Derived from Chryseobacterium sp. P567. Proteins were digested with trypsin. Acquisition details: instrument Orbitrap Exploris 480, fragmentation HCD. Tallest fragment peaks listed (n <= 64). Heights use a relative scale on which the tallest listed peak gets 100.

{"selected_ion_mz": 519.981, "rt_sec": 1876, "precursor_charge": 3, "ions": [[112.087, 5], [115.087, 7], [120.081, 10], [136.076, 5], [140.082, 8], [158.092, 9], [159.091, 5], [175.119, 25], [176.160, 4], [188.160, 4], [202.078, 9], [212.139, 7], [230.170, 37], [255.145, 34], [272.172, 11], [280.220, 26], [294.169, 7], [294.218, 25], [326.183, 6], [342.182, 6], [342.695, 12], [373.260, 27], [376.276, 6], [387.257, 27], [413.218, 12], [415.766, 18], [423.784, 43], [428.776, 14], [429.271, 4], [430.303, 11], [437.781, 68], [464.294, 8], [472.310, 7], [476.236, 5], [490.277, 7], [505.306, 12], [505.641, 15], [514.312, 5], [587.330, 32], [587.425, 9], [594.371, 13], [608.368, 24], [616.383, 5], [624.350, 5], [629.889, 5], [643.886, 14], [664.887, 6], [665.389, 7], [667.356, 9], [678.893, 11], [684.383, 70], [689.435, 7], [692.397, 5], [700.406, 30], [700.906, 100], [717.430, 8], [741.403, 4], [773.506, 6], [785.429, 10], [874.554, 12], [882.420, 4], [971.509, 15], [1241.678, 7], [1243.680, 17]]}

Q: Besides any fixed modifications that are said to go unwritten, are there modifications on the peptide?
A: Yes (a TMT 6/10/11-plex tag on the N-terminus and a TMT 6/10/11-plex tag on K1).

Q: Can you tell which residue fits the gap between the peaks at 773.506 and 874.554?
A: gap=101.048; residue=threonine (T); residue mass=101.048

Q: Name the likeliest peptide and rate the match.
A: [TMT6plex]-K[TMT6plex]WTPPFAPR (0.99)

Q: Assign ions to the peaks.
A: 112.087 [Imm-R-NH3]; 120.081 [Imm-F]; 158.092 [y1-NH3]; 159.091 [Imm-W]; 175.119 [y1]; 230.170 [intact tag]; 255.145 [y2-NH3]; 272.172 [y2]; 294.169 [y5++]; 294.218 [b1++]; 326.183 [y3-NH3]; 342.182 [int(PPF)]; 342.695 [y6++]; 387.257 [b2++]; 413.218 [int(PPFA)]; 428.776 [b3-H2O++]; 429.271 [b3-NH3++]; 437.781 [b3++]; 490.277 [y4]; 514.312 [prec-NH3+++]; 587.330 [y5]; 587.425 [b1]; 608.368 [b6++]; 643.886 [b7++]; 667.356 [y6-NH3]; 684.383 [y6]; 773.506 [b2]; 785.429 [y7]; 874.554 [b3]; 971.509 [y8]

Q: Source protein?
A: Phosphoesterase (AOB46_16590, A0A0N0IV14, Chryseobacterium indologenes), residues 178 to 186 (other genes whose proteins hold it: 3).

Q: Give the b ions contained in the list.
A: b1, b2, b3, b6 and b7.

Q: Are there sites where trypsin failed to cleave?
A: The count is 1, after K1.

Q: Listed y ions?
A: y1, y2, y4, y5, y6, y7 and y8.